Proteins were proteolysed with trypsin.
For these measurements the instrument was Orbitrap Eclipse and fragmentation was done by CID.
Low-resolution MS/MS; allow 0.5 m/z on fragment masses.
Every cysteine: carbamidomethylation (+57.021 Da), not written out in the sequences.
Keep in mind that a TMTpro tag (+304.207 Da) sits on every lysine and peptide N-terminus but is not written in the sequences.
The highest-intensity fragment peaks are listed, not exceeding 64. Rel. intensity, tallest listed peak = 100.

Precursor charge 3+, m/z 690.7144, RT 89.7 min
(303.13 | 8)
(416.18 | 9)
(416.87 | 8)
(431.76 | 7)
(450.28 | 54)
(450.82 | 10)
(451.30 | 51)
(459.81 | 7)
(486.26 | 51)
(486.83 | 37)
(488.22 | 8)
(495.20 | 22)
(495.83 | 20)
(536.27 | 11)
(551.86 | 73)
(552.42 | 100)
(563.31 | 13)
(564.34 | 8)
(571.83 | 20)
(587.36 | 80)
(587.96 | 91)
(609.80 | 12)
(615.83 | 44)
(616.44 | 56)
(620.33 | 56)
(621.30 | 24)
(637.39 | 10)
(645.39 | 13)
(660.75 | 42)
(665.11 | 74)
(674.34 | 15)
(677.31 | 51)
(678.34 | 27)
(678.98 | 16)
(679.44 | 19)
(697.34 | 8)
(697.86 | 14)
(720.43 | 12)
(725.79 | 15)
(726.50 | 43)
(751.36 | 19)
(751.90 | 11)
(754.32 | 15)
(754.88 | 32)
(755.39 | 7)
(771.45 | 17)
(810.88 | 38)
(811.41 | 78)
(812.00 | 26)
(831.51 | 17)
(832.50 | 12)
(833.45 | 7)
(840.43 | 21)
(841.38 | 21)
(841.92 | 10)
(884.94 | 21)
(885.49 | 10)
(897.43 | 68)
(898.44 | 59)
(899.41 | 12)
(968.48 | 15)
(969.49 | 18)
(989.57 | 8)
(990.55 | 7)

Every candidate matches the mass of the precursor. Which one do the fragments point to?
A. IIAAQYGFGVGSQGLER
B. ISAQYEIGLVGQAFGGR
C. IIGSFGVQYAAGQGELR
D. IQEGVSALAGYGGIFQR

Pick D, IQEGVSALAGYGGIFQR.

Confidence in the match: almost certain, 99%
Marked peaks: b9^2 587.36; b14^2 811.41; b8^2 551.86; y8 897.43; y5 620.33; y3 450.28; y6 677.31; b10^2 615.83; b13^2 754.88; y6 M+1 678.34; y5 M+1 621.30; y7 840.43; b15^2 884.94; b5 831.51; b12^2 725.79; y9 968.48; y4 563.31; b5 M+1 832.50; b7 989.57; y2 303.13; b11^2 697.34; b6^2 459.81